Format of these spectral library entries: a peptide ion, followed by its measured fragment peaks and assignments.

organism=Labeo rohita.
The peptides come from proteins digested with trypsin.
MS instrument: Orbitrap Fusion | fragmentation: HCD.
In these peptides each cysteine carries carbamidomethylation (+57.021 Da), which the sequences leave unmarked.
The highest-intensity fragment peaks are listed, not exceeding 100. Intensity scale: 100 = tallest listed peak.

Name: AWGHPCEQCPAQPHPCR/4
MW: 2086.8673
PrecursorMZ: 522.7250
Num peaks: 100
101.070 12 Q immonium
102.054 8 E immonium
110.070 17 H immonium
115.085 5
129.065 7
129.101 10
132.079 15
133.042 18 C(cam) immonium
136.074 8
141.101 6
143.080 5
145.096 28
147.111 5
159.090 11 W immonium
167.054 6
167.091 13
169.096 9
173.090 28
173.459 5
173.477 29
175.117 10 y1
178.060 8
181.059 7
185.163 11
186.122 6
187.085 25
195.086 26
199.070 11
207.122 5
209.054 10
213.158 5
216.096 7
226.080 23
230.127 25 a2
233.126 19
235.117 7
244.091 18
244.126 8
244.161 5
258.088 7
258.121 12 b2
261.121 11
262.148 41
297.153 18 internal PAQ
299.060 9
300.060 11
301.057 21
303.056 5
321.490 5 y8^3+
323.130 7
333.658 14 y5^2+
362.024 5
377.175 18
381.164 10 internal WGH
387.132 7 internal PCE
389.176 11 y6-17^2+
400.679 82
417.030 5
418.031 11
419.027 5
432.199 44 y3
434.215 7
440.675 6
443.237 6
452.218 22
458.198 7
481.730 25 y8^2+
483.692 7 b8^2+
515.189 6 internal PCEQ
539.207 8
540.236 38
546.558 5
551.288 19
561.745 7 y9^2+
569.258 9 y4
611.589 6
666.309 90 y5
672.944 5 y16^3+
675.223 7
703.298 28
709.270 7
728.325 13
777.339 6 y6-17
784.322 5
786.428 8
794.379 11
799.361 9
800.350 100
810.329 7 y13-17^2+
818.835 14 y13^2+
819.343 16 y13^2+ isotope
830.350 18
838.325 8 b7
839.318 6
865.400 9 y7
870.393 21
871.395 22
925.360 6
962.455 16 y8
966.380 11 b8
Confidence: 99%

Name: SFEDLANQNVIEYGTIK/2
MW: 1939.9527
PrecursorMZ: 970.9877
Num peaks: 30
119.010 4
120.079 7 F immonium
127.047 5
129.101 8 y1-18
136.075 14 Y immonium
143.116 6
147.112 6 y1
157.768 6
160.755 6
173.460 31
173.479 100
207.111 19 a2
222.514 7
235.106 10 b2
383.226 37
401.239 8 y4-17
418.265 11 y4
447.772 7
476.535 7
479.174 14 b4
529.219 7
581.324 12 y5
710.365 9 y6
722.774 7
744.427 7
823.456 9 y7
1036.554 12 y9
1120.333 7
1278.656 12 y11
1349.691 24 y12
Confidence: 99%

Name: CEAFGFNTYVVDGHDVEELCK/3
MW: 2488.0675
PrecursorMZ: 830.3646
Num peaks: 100
120.080 39 F immonium
129.101 18 y1-18
130.085 5 y1-17
133.042 25 a1
136.075 29 Y immonium
144.079 8
147.112 12 y1
161.036 5
171.075 13
171.090 6
173.470 51
175.117 6
177.101 8 internal FG-28
191.116 6 internal AF-28
199.052 9
199.070 14
200.137 6
201.122 5
203.119 5
205.095 9 internal FG
213.158 6
216.096 7 internal NT
219.111 5 internal AF
231.114 6
258.142 5
262.084 58 a2
262.117 11 internal FN
273.051 6
276.133 6 internal AFG
283.142 14
290.078 99 b2
307.142 26 y2
333.122 4 a3
343.105 6 b3-18
344.198 11
361.115 100 b3
381.185 4
402.171 4
409.186 6
420.229 7 y3
443.265 5
480.187 8 a4
508.182 7 b4
549.263 8 y4
561.329 5
565.238 7
566.226 4
584.368 8
644.865 7
645.369 8
650.790 6 y11^2+
664.303 7
667.271 5
672.337 12
674.333 6
678.312 8 y5
700.324 8 y12^2+
712.285 5 b6
741.325 6
761.362 5
777.382 7 y6
781.857 7 y13^2+
782.362 8 y13^2+ isotope
832.378 9 y14^2+
848.388 16
889.402 12 y15^2+
890.395 13
892.403 14 y7
895.381 5
909.357 5 b8-18
948.473 6
954.428 5 y16-17^2+
958.522 6
962.946 7 y16^2+
963.427 10
981.429 5
991.441 23 y17^2+
995.453 9
1023.483 5
1030.462 5
1056.451 5 y18-17^2+
1064.972 10 y18^2+
1065.486 21
1086.483 21 y9
1091.987 5 b19^2+
1100.493 14 y19^2+
1105.497 12
1133.562 8
1155.482 23
1201.502 30 y10
1218.583 5
1219.585 8
1254.563 12
1288.722 8
1300.569 35 y11
1399.634 23 y12
1401.595 5
1562.682 12 y13
1563.686 13 y13 isotope
1664.734 6
Confidence: 99%